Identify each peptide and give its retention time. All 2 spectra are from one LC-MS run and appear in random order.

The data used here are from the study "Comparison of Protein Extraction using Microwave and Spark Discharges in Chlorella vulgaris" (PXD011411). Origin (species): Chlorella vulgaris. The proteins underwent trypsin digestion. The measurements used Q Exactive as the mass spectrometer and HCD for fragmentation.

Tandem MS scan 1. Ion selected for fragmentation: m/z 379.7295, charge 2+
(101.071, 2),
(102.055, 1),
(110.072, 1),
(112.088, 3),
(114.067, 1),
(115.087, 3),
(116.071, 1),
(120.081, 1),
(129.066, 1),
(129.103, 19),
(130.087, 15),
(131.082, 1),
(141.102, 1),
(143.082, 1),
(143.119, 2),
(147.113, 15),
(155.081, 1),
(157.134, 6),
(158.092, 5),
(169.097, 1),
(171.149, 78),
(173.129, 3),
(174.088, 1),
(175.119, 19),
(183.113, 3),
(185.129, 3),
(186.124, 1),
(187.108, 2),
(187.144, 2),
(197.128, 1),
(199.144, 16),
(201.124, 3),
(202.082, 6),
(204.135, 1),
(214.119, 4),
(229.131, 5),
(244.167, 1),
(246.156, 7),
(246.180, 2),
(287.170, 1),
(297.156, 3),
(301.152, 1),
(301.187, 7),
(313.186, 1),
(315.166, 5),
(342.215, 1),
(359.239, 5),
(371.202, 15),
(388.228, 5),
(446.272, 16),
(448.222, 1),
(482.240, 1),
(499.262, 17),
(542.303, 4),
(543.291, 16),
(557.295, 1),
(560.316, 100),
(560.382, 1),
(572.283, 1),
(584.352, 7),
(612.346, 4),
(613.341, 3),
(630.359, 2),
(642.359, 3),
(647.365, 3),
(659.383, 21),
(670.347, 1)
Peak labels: y1 +R = 175.12, y2 +A = 246.16, y3 +L = 359.24, y4 +S = 446.27, y5 +N = 560.32, y6 +V = 659.38, b2 +VV = 199.14, b3 +N = 313.19, y1-NH3 = 158.09, y2-NH3 = 229.13, y3-NH3 = 342.22, y5-H2O = 542.30, y5-NH3 = 543.29, y6-NH3 = 642.36, a2 = 171.15, int. LA-CO = 157.13, int. SL-CO = 173.13, int. NS-CO = 174.09, int. SL-H2O = 183.11, int. LA = 185.13, int. VN-CO = 186.12, int. SL = 201.12, int. NS = 202.08, int. VN = 214.12, int. NSL-H2O = 297.16, int. VNS = 301.15, int. NSL = 315.17, imm R-NH3 = 112.09
ID: VVNSLAR
Confidence in the match: almost certain, 99%
RT: 16.1 min

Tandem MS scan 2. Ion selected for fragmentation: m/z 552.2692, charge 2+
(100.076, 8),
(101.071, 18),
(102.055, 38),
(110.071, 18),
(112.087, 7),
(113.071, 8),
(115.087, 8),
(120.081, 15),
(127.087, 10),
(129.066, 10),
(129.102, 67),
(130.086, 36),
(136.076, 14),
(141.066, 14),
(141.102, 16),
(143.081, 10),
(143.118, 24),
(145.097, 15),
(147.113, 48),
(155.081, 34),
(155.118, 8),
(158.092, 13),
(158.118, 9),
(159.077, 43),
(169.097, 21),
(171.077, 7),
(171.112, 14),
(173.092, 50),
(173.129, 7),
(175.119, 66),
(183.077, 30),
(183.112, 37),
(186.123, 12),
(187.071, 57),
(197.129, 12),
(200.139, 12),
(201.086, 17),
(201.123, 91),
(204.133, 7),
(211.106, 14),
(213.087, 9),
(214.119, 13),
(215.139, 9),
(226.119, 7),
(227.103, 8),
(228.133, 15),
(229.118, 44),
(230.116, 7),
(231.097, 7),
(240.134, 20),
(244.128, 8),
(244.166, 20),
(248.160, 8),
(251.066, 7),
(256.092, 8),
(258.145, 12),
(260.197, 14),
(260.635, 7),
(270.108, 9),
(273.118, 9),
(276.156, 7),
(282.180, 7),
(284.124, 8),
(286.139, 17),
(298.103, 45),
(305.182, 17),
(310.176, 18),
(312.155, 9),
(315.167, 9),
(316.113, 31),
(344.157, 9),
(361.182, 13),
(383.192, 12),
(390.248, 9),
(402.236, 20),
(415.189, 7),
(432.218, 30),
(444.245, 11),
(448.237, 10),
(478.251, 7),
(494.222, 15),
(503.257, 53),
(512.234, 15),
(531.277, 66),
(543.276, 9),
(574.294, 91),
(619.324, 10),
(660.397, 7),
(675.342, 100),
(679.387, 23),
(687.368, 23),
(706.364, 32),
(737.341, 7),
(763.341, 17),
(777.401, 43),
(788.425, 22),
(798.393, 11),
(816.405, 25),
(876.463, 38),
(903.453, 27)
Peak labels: y1 +R = 175.12, y3 +AD = 361.18, y4 +A = 432.22, y5 +A = 503.26, y6 +A = 574.29, y7 +T = 675.34, y8 +L = 788.43, y9 +D = 903.45, b2 +EA = 201.09, b3 +D = 316.11, y1-NH3 = 158.09, y2-NH3 = 273.12, y3-NH3 = 344.16, y4-NH3 = 415.19, b2-H2O = 183.08, b3-H2O = 298.10, b5-H2O = 512.23, a1 = 102.06, a2 = 173.09, int. AAA = 214.12, int. TAA-H2O = 226.12, int. TAA = 244.13, int. TAAA = 315.17, imm R-NH3 = 112.09
ID: EADLTAAAADR
Confidence in the match: almost certain, 99%
RT: 40.8 min